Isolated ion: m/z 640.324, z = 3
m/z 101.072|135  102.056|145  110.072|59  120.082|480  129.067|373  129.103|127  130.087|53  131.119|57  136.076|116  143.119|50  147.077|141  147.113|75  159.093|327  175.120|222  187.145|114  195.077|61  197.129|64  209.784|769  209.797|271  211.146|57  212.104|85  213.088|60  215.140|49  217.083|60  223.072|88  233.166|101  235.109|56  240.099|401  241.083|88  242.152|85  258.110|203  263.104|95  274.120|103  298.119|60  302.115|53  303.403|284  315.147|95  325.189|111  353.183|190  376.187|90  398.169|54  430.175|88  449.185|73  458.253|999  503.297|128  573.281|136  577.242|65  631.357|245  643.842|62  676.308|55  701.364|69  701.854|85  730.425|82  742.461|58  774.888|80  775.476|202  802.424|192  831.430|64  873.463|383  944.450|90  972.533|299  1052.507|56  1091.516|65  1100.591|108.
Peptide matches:
#1 EQLFDWQVATKDPWR (firm)
Molecular formula: C89H127N23O25
Calculated monoisotopic mass: 1917.9373 Da
Matched intensity: 55%
Backbone bonds with an ion: 10 of 14
Protein match: N-sulfoglucosamine sulfohydrolase (Sgsh, Q9VE24)
Position in protein: 465-479
Measured neutral mass: 1917.950 Da
Residues whose order the peaks leave open: E1-Q2, F4-D5, T10-K11, P13-W14
Peak annotations:
101.072: immonium Q
102.056: a1
120.082: immonium F
159.093: immonium W
175.120: y1
213.088: int. DP
235.109: int. FD-CO
240.099: b2-H2O
241.083: b2-NH3
242.152: int. QL
258.110: b2
263.104: int. FD
274.120: int. DW-CO
302.115: int. DW
315.147: int. WQ
353.183: b3-H2O
376.187: int. LFD
430.175: int. DWQ
449.185: int. FDW
458.253: y3
573.281: y4
577.242: int. FDWQ
643.842: y10++
774.888: y12++
802.424: y6
831.430: y13++
873.463: y7
972.533: y8
1100.591: y9

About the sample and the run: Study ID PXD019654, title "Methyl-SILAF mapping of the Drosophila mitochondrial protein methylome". The sample was sourced from Drosophila melanogaster. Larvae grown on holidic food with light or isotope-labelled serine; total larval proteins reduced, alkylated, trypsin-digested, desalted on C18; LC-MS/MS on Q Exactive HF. The digesting enzyme was trypsin. Ions fragmented via HCD.